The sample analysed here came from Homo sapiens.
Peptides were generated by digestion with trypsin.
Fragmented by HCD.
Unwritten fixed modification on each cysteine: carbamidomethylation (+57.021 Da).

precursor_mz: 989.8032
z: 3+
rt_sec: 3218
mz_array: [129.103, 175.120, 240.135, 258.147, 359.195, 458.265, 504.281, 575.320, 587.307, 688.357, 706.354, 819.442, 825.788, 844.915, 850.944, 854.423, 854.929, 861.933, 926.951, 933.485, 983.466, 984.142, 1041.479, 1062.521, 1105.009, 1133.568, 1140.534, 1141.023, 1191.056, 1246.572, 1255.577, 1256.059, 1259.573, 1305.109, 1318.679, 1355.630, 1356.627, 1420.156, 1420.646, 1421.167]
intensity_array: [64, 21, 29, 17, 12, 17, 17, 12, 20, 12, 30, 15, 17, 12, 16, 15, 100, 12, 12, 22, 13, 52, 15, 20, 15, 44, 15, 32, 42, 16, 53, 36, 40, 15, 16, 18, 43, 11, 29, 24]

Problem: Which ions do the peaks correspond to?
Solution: y1 = 175.120 | b2-H2O = 240.135 | b2 = 258.147 | b3 = 359.195 | b4 = 458.265 | y4 = 504.281 | y5 = 575.320 | b5 = 587.307 | b6 = 688.357 | y6 = 706.354 | y7 = 819.442 | y8 = 933.485 | y18++ = 983.466 | precursor-NH3+++ = 984.142 | y9 = 1062.521 | y20++ = 1105.009 | y10 = 1133.568 | y21++ = 1140.534 | y22++ = 1191.056 | y23-H2O++ = 1246.572 | y23++ = 1255.577 | y24++ = 1305.109 | y12 = 1318.679 | y25++ = 1355.630 | y26++ = 1420.156

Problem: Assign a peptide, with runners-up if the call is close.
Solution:
1. KETVETAQDDETSSQGKAENIMASLER 99%

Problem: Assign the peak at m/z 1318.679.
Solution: The peak at m/z 1318.679 is the ion y12, which here means the last 12 residues (GKAENIMASLER), charge 1+.

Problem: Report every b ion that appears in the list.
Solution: b2, b3, b4, b5 and b6.

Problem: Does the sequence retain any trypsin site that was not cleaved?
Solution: 2, after K1 and K17.

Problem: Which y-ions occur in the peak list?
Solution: y1, y4, y5, y6, y7, y8, y9, y10, y12, y18, y20, y21, y22, y23, y24, y25 and y26.